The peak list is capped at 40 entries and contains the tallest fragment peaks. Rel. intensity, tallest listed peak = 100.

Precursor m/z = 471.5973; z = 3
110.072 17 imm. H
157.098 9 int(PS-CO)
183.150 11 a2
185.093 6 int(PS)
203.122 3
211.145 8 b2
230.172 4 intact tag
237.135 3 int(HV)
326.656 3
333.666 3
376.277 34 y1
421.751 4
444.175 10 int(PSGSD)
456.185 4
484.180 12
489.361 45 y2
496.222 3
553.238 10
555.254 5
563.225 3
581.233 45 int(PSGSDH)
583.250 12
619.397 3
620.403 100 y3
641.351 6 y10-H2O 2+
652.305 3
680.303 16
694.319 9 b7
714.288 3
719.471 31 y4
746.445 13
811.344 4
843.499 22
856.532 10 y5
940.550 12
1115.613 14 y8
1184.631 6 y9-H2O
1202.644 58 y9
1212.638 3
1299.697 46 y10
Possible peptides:
1. LPSGSDHVMLK[+229.1629] (high)
Mods: a TMT 6/10/11-plex tag on K11
Elemental formula: C59[13C]4H106N15[15N]O18S
Mass error: +0.3 ppm
Matched intensity: 77%
Cleavages seen: 8 of 10
From protein: Neural cell adhesion molecule 1 (Ncam1, P13595)
Position in protein: 652-662

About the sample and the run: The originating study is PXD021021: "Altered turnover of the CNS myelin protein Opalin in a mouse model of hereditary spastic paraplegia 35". organism=Mus musculus. The protein sample was treated with trypsin for digestion. The experiment used LTQ Orbitrap Velos as its mass spectrometer. Fragment m/z values are singly charged equivalents where a charge could be assigned, and as recorded otherwise.